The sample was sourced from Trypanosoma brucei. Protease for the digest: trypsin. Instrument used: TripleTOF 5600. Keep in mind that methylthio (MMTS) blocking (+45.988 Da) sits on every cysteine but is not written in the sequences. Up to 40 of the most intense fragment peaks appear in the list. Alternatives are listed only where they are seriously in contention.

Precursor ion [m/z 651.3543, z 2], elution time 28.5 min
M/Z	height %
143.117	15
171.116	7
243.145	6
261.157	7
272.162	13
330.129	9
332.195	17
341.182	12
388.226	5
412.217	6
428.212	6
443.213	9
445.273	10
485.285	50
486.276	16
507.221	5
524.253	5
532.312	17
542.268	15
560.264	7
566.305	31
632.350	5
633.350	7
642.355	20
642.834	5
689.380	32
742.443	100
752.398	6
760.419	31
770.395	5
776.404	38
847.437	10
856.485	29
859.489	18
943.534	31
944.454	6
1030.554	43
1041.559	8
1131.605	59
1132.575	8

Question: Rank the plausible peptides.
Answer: GITSSNPLSLANK
Probability correct: 0.99

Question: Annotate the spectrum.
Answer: a2 143.12, b2 171.12, y2-H2O 243.15, y2 261.16, b3 272.16, y3 332.20, b4-H2O 341.18, int SNPL 412.22, b5-H2O 428.21, y4 445.27, y5 532.31, b6-H2O 542.27, b6 560.26, y11^2+ 566.31, p-H2O^2+ 642.36, p-NH3^2+ 642.83, y7 742.44, b8-H2O 752.40, b8 770.40, y8 856.49, y9 943.53, y10 1030.55, b11 1041.56, y11 1131.61

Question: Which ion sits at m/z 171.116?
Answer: m/z 171.116 = b2; the first 2 residues (GI), charge 1+.

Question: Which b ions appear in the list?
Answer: b2, b3, b6, b8 and b11.